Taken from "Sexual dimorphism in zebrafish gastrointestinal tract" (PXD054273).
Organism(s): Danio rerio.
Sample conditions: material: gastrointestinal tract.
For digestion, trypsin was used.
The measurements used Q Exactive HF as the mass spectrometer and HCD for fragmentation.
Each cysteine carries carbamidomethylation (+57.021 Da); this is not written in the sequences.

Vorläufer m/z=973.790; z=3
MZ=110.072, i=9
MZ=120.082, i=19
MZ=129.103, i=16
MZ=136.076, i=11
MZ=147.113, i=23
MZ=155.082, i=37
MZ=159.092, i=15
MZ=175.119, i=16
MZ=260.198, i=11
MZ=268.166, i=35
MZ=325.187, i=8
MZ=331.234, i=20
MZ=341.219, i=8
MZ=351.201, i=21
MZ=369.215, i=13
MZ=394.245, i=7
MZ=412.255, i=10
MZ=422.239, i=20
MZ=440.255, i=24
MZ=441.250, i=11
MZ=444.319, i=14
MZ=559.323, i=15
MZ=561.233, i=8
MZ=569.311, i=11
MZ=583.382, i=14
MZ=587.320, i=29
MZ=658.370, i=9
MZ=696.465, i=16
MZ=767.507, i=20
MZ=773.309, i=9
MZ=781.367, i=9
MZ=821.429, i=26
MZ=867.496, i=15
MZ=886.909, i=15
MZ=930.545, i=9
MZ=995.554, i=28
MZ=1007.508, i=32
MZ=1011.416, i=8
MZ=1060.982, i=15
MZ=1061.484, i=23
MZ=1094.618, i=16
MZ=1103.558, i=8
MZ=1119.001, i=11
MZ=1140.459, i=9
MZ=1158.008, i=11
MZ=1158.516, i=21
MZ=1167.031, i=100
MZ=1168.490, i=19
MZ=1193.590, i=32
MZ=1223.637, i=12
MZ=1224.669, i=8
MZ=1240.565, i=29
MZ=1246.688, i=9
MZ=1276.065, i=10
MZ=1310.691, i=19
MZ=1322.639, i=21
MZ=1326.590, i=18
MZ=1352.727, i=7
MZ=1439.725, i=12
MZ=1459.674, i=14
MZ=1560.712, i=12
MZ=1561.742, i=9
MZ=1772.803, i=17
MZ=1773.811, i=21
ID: PGLTAFPDFSNPDTHEWWYQNLQR - near certain, 99%
Calculated monoisotopic mass: 2918.3412 Da; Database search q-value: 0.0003; Observed mass: 2918.348 Da; Order taken from the database: P1-G2, P7-D8, F9-N11, P12-D13, Q20-Q23
Peak annotations: 110.07 is imm. H, 120.08 is imm. F, 136.08 is imm. Y, 155.08 is b2, 159.09 is imm. W, 175.12 is y1, 268.17 is b3, 341.22 is a4, 351.20 is b4-H2O, 369.22 is b4, 412.26 is a5, 422.24 is b5-H2O, 440.26 is b5, 559.32 is a6, 561.23 is int(PDFSN), 569.31 is b6-H2O, 587.32 is b6, 658.37 is y5, 821.43 is y6, 886.91 is y13++, 1007.51 is y7, 1060.98 is y16++, 1061.48 is y16++ isotope, 1158.01 is y18-H2O++, 1158.52 is y18-NH3++, 1167.03 is y18++, 1193.59 is y8, 1240.57 is y19++, 1276.07 is y20++, 1322.64 is y9, 1326.59 is y21++, 1459.67 is y10, 1560.71 is y11, 1772.80 is y13, 1773.81 is y13 isotope